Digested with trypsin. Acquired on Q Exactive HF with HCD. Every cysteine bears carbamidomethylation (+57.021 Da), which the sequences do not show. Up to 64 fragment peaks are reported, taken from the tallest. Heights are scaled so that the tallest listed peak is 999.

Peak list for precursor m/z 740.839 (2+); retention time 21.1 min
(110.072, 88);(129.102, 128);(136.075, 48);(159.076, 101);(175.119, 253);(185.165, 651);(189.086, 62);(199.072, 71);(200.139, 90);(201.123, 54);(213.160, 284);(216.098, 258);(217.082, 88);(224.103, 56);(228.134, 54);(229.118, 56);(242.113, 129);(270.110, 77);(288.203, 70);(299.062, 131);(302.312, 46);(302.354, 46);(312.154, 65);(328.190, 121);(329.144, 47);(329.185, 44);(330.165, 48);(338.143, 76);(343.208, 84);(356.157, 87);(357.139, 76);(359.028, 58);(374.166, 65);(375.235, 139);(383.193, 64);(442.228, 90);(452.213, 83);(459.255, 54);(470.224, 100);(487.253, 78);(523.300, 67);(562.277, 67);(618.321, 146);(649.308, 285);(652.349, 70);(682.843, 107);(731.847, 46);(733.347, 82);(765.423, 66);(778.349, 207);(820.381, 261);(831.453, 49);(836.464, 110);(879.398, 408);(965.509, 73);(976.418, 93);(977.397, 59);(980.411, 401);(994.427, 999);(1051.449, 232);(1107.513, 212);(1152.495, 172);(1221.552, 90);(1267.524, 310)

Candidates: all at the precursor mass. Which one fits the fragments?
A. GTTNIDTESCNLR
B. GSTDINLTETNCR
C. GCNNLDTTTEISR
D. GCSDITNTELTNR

GTTNIDTESCNLR, candidate A. Matched b and y ions per candidate: 12 for A, 1 for B, 3 for C and 1 for D.

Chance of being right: 0.99
Interpreted peaks: 994.427 (y8), 879.398 (y7), 649.308 (y5), 175.119 (y1), 1107.513 (y9), 778.349 (y6), 242.113 (b3-H2O), 159.076 (b2), 470.224 (b5-NH3), 976.418 (y8-H2O), 1221.552 (y10), 356.157 (b4-H2O), 487.253 (b5), 357.139 (b4-NH3), 288.203 (y2), 562.277 (y4), 374.166 (b4), 312.154 (int IDT-H2O), 977.397 (y8-NH3), 459.255 (a5), 330.165 (int IDT), 329.185 (int TNI)